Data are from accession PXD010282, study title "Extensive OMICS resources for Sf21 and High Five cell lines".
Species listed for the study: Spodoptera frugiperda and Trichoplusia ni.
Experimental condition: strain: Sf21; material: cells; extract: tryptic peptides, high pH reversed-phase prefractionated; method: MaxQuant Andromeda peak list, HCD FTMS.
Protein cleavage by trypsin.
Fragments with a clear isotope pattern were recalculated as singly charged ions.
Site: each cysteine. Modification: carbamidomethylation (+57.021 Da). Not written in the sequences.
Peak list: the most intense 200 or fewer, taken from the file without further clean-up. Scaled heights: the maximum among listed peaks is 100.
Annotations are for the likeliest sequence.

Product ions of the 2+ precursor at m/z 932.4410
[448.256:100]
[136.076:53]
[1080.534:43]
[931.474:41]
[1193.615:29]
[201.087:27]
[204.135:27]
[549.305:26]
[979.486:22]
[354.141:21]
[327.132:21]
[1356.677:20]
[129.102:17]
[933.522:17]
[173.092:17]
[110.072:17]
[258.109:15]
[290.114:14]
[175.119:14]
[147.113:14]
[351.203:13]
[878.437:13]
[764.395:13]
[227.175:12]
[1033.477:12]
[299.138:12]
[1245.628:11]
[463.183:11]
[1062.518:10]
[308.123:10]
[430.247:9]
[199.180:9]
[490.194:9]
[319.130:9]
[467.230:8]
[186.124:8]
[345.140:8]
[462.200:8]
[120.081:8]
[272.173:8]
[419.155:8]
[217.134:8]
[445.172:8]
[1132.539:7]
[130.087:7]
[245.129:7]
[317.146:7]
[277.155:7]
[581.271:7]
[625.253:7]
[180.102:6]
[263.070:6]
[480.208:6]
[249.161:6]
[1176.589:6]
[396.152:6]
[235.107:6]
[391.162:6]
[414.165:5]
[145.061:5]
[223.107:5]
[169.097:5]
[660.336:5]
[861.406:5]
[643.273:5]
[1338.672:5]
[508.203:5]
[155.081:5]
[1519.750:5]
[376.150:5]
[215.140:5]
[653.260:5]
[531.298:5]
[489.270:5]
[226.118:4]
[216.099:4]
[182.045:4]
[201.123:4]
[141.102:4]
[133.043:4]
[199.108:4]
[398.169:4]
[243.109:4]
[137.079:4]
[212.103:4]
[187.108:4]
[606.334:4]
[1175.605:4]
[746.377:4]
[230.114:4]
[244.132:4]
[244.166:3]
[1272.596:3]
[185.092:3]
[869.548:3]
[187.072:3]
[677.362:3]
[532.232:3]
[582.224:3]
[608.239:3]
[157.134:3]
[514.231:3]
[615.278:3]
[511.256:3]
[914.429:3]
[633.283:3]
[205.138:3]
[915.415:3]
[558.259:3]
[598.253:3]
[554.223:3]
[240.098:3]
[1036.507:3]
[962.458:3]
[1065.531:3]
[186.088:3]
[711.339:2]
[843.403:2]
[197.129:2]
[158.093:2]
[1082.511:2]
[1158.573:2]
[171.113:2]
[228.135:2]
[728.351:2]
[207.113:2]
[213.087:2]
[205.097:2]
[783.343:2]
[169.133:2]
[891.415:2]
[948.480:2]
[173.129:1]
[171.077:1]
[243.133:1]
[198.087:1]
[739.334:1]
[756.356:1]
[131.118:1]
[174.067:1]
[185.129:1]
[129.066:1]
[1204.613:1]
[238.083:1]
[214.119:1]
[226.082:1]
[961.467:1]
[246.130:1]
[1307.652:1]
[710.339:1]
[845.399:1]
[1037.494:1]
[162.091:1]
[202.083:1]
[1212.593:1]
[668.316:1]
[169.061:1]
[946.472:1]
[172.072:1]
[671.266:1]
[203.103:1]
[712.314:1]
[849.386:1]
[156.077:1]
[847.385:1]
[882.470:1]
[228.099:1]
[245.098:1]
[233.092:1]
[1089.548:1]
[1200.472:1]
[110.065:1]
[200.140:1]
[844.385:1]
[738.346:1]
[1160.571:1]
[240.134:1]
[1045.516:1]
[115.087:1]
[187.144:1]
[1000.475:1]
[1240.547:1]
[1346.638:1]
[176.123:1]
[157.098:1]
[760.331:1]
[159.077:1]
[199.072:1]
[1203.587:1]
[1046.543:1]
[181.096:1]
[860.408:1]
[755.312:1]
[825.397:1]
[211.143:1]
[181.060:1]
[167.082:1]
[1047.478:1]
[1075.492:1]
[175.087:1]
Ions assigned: 147.113 (y1 +K); 204.135 (y2 +G); 351.203 (y3 +F); 448.256 (y4 +P); 549.305 (y5 +T); 677.362 (y6 +Q); 764.395 (y7 +S); 878.437 (y8 +N); 979.486 (y9 +T); 1080.534 (y10 +T); 1193.615 (y11 +L); 1356.677 (y12 +Y); 1519.750 (y13 +Y); 201.087 (b2 +AE); 258.109 (b3 +G); 345.140 (b4 +S); 508.203 (b5 +Y); 671.266 (b6 +Y); 129.102 (y1-H2O); 130.087 (y1-NH3); 186.124 (y2-H2O); 187.108 (y2-NH3); 430.247 (y4-H2O); 531.298 (y5-H2O); 660.336 (y6-NH3); 746.377 (y7-H2O); 861.406 (y8-NH3); 961.467 (y9-H2O); 962.458 (y9-NH3); 1062.518 (y10-H2O); 1175.605 (y11-H2O); 1176.589 (y11-NH3); 1338.672 (y12-H2O); 240.098 (b3-H2O); 327.132 (b4-H2O); 490.194 (b5-H2O); 653.260 (b6-H2O); 173.092 (a2); 230.114 (a3); 317.146 (a4); 480.208 (a5); 643.273 (a6); 145.061 (internal-GS); 159.077 (internal-EG-CO); 169.061 (internal-EG-H2O); 171.113 (internal-TP-CO); 181.096 (internal-TP-H2O); 185.092 (internal-TT-H2O); 187.072 (internal-EG); 187.144 (internal-LT-CO); 197.129 (internal-LT-H2O); 198.087 (internal-TN-H2O); 199.108 (internal-TP); 202.083 (internal-NS); 203.103 (internal-TT); 205.097 (internal-FG); 215.140 (internal-LT); 216.099 (internal-TN); 217.134 (internal-PF-CO); 245.129 (internal-PF); 249.161 (internal-YL-CO); 277.155 (internal-YL); 290.114 (internal-GSY-H2O); 308.123 (internal-GSY); 414.165 (internal-SYY); 120.081 (F immonium); 136.076 (Y immonium); 137.079 (Y immonium 13C); 205.138 (y2 13C); 246.130 (internal-PF 13C)
Peptide call: AEGSYYLTTNSQTPFGK (prob. 99%)
Molecular formula: C83H122N20O29
Calculated mass: 1862.8687 Da
Matched intensity: 60%
Cleavages seen: 15 of 16
Measured neutral mass: 1862.867 Da
Order not shown by the fragments: A1-E2